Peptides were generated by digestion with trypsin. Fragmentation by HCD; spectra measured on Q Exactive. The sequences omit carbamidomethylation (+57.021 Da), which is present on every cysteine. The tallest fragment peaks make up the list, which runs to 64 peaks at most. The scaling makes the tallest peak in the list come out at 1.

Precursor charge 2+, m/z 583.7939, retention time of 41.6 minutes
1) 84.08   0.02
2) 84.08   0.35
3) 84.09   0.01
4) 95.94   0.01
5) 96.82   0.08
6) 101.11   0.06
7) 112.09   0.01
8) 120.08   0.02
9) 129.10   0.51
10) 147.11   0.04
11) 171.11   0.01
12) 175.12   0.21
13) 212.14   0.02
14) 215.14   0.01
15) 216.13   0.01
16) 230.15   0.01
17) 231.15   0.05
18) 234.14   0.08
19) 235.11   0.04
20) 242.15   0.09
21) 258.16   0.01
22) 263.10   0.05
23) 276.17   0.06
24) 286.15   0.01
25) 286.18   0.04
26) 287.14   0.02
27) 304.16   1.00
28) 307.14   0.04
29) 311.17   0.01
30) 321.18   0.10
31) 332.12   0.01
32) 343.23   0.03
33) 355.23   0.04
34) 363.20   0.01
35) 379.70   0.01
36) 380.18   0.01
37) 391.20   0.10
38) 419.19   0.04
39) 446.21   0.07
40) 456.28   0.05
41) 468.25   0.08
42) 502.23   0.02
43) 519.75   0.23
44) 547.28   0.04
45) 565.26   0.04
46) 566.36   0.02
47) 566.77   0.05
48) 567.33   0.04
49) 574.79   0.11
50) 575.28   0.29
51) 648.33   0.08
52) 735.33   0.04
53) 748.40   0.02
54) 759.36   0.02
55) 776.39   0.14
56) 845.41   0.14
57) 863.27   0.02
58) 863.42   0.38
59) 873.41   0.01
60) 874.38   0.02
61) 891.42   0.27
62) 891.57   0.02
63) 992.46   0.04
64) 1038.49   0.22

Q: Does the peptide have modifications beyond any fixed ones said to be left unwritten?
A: Nope.

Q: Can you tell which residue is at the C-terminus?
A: Arginine, i.e. R.

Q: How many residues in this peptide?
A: Number of residues: 9.

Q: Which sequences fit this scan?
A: KFDQTKDER
Reliability: 0.99

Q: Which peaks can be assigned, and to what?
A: 175.12 is y1, 304.16 is y2, 419.19 is y3, 547.28 is y4, 648.33 is y5, 776.39 is y6, 891.42 is y7, 446.21 is y7++, 1038.49 is y8, 519.75 is y8++, 276.17 is b2, 391.20 is b3, 748.40 is b6, 863.42 is b7, 992.46 is b8, 286.15 is y2-H2O, 287.14 is y2-NH3, 759.36 is y6-NH3, 379.70 is y6-H2O++, 380.18 is y6-NH3++, 873.41 is y7-H2O, 874.38 is y7-NH3, 258.16 is b2-H2O, 502.23 is b4-NH3, 845.41 is b7-H2O, 101.11 is a1, 363.20 is a3, 574.79 is prec-H2O++, 575.28 is prec-NH3++, 212.14 is internal TK-H2O, 230.15 is internal TK, 235.11 is internal FD-CO, 263.10 is internal FD, 84.08 is immonium K-NH3, 112.09 is immonium R-NH3, 120.08 is immonium F

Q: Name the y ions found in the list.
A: y1, y2, y3, y4, y5, y6, y7 and y8.

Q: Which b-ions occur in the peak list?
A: b2, b3, b6, b7 and b8.